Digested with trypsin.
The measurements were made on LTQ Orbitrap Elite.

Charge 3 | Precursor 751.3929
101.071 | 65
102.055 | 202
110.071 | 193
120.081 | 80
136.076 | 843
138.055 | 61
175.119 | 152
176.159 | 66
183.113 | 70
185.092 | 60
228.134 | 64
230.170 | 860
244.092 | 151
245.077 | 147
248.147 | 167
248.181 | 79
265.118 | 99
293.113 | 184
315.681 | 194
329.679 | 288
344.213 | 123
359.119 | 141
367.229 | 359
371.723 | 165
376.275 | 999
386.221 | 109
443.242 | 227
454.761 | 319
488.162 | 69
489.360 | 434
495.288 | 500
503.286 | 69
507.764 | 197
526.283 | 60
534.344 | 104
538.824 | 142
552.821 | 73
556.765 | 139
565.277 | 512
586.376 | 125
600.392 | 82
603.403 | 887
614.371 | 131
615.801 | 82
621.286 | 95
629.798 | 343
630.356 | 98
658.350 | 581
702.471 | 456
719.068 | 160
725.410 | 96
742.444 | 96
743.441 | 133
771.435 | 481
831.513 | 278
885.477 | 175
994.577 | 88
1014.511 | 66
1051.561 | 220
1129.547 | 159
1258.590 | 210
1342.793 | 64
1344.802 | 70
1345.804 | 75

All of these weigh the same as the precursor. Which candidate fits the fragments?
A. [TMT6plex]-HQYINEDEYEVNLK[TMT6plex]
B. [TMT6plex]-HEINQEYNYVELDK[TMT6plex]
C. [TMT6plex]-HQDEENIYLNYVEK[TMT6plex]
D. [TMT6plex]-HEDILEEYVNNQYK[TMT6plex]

It's A: [TMT6plex]-HQYINEDEYEVNLK[TMT6plex]. Match counts for b and y ions: 21 for A, 2 for B, 7 for C and 2 for D.

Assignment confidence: near certain, 99%
Peak assignments:
- 101.07: imm. Q
- 102.06: imm. E
- 110.07: imm. H
- 136.08: imm. Y
- 228.13: internal IN
- 230.17: tag ion
- 244.09: internal NE
- 245.08: internal ED
- 248.15: b2(2+)
- 265.12: internal EY-28
- 293.11: internal EY
- 329.68: b3(2+)
- 359.12: internal NED
- 367.23: b1
- 376.28: y1
- 386.22: b4(2+)
- 443.24: b5(2+)
- 488.16: internal NEDE
- 489.36: y2
- 495.29: b2
- 507.76: b6(2+)
- 556.77: b7-17(2+)
- 565.28: b7(2+)
- 586.38: y3-17
- 603.40: y3
- 621.29: b8-17(2+)
- 629.80: b8(2+)
- 630.36: a3
- 658.35: b3
- 702.47: y4
- 743.44: a4
- 771.44: b4
- 831.51: y5
- 885.48: b5
- 994.58: y6
- 1014.51: b6
- 1129.55: b7
- 1258.59: b8